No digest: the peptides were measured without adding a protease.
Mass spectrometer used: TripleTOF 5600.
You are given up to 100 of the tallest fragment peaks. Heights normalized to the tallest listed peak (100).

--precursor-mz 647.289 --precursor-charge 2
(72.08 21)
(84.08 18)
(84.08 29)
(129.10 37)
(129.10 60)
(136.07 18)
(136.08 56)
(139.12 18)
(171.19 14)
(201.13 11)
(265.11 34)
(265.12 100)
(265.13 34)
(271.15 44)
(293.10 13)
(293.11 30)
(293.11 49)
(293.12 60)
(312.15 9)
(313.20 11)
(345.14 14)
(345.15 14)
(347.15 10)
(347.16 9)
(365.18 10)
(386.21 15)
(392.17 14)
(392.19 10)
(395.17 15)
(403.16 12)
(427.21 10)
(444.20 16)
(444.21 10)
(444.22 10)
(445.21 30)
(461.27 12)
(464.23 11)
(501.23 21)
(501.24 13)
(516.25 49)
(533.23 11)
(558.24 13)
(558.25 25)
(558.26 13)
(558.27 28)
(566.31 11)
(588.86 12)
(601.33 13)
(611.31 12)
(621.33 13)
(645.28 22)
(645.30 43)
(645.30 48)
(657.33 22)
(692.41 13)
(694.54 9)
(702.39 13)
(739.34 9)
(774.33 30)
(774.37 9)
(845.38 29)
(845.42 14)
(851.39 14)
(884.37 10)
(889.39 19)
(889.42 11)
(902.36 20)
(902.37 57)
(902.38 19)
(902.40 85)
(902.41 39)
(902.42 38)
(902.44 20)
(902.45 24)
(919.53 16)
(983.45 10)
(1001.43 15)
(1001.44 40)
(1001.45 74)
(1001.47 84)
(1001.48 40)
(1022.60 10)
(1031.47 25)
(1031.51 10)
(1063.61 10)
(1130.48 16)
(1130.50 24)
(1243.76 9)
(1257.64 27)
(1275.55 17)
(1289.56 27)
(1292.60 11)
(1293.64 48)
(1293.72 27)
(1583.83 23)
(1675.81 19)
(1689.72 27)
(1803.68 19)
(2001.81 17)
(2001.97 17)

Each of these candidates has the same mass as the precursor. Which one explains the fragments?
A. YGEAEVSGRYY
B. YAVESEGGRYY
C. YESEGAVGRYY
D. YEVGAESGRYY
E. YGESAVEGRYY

Option: D; peptide: YEVGAESGRYY.

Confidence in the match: very high, 99%
Annotated peaks:
mz,ion
265.12,a2
902.40,y8
1001.47,y9
136.08,imm Y
293.11,b2
645.30,y5
845.38,y7
558.27,y4
1130.50,y10
501.23,y9^2+
345.14,y2
501.24,y3
464.23,int SGRY
983.45,y9-18
392.19,b3